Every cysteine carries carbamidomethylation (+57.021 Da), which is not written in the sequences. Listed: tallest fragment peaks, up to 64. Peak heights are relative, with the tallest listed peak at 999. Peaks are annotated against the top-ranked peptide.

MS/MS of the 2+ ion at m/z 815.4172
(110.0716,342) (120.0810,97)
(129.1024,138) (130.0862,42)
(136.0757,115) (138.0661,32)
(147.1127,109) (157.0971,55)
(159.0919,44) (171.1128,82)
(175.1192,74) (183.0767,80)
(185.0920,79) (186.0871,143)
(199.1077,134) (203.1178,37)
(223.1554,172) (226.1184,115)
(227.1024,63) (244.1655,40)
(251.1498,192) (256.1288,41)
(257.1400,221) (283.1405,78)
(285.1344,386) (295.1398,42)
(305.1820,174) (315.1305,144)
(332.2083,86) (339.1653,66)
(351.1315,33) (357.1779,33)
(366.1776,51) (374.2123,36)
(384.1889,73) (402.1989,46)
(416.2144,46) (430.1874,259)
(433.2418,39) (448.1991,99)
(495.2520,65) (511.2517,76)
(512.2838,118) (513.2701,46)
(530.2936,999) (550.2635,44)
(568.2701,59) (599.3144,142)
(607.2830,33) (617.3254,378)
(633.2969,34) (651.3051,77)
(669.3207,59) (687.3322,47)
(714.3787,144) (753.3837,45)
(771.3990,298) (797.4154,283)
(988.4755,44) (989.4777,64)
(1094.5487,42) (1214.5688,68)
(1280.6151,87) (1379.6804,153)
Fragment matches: H immonium = 110.0716; W immonium = 159.0919; y(1) = 175.1192; a(2) = 223.1554; b(2) = 251.1498; b(3)-H2O = 332.2083; y(5)-NH3 = 530.2936; y(9) = 1094.5487; y(11) = 1280.6151; y(12) = 1379.6804
Candidates:
#1 HLVADESW(+31.99)LATLSR: 0.30

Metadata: Species in the dataset: Spodoptera frugiperda and Trichoplusia ni. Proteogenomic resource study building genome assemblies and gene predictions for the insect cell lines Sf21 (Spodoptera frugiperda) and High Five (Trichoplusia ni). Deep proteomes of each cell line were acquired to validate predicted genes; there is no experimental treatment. Recorded for this sample: strain: Sf21; material: cells; extract: tryptic peptides, high pH reversed-phase prefractionated; method: MaxQuant Andromeda peak list, HCD FTMS. Protein digestion was performed with trypsin. Charge deconvolution was applied to those fragments whose charge was readable.